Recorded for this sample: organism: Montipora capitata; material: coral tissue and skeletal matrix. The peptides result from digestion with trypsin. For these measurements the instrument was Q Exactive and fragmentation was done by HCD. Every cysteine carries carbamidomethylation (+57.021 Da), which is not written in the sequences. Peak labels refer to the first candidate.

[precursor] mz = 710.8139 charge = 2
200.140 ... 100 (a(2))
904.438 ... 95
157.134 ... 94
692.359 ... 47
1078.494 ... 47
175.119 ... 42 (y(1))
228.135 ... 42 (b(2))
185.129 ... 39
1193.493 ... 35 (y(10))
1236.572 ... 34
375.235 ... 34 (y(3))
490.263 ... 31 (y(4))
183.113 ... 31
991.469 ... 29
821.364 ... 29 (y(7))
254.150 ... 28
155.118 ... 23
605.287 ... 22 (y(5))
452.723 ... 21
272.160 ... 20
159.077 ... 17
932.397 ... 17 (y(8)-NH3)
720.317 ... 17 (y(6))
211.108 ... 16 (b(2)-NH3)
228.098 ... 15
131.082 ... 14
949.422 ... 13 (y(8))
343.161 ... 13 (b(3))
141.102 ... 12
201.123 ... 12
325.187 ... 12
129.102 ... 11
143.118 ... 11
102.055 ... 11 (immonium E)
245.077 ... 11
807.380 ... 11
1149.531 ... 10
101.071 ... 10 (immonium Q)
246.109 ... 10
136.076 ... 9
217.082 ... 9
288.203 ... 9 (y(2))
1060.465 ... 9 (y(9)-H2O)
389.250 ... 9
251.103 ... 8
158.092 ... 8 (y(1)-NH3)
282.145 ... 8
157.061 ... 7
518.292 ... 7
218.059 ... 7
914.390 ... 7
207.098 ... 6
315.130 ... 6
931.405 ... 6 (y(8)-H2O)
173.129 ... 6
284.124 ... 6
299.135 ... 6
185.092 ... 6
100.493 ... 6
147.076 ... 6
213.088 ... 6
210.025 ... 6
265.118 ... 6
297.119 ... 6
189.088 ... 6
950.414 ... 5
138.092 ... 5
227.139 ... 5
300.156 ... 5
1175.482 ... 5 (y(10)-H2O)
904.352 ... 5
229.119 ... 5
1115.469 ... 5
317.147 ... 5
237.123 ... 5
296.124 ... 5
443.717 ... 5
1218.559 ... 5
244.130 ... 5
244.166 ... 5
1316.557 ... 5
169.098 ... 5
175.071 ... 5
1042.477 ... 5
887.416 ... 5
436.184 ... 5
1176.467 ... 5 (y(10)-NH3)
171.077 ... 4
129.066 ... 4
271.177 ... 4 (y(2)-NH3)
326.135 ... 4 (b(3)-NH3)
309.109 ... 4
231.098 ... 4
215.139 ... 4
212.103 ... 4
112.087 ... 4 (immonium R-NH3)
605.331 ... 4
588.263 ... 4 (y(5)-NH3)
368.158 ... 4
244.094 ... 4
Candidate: NLDEQTDDDSLR, 99%
Theoretical neutral mass: 1419.6114 Da; Precursor error: +1.3 ppm